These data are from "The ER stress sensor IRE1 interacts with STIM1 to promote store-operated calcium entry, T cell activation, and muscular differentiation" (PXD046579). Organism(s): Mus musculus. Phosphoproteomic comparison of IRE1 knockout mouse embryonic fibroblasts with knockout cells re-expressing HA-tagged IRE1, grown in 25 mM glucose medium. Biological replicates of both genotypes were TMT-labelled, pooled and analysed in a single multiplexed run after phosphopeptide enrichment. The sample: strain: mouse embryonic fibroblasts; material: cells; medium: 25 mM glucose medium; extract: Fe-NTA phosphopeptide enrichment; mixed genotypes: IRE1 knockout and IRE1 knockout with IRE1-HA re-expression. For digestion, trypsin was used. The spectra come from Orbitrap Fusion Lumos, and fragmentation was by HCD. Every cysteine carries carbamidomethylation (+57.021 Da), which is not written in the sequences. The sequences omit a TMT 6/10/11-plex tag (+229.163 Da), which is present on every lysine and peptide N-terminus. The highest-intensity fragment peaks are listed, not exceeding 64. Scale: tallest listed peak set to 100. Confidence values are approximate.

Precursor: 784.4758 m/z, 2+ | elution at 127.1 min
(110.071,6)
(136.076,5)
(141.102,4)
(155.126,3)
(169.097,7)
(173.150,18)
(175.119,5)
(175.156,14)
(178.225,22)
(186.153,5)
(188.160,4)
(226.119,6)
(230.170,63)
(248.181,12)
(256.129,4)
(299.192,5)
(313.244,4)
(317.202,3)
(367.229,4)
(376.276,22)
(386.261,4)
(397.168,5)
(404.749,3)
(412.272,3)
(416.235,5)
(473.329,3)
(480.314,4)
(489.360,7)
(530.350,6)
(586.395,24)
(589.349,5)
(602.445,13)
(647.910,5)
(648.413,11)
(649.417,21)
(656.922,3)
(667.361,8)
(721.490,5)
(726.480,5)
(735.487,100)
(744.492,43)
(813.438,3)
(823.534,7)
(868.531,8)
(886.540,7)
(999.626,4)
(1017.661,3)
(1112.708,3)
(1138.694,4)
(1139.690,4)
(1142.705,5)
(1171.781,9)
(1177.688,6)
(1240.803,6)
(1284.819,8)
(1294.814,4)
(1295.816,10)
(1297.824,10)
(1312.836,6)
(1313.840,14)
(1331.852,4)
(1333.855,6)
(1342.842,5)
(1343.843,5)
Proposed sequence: S(ph)PKDLIK (prob. 99%)
Mods: phosphorylation on S1
Monoisotopic mass: 1566.9355 Da
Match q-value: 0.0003
Source protein: Centrosomal protein of 55 kDa (Cep55, Q8BT07)
Residues: 5-11
Precursor neutral mass: 1566.937 Da
Peaks accounted for: 376.276 = y1, 489.360 = y2, 602.445 = y3, 1171.781 = y6, 586.395 = y6++, 397.168 = b1, 868.531 = b4-H3PO4, 735.487 = prec-H3PO4++, 230.170 = whole tag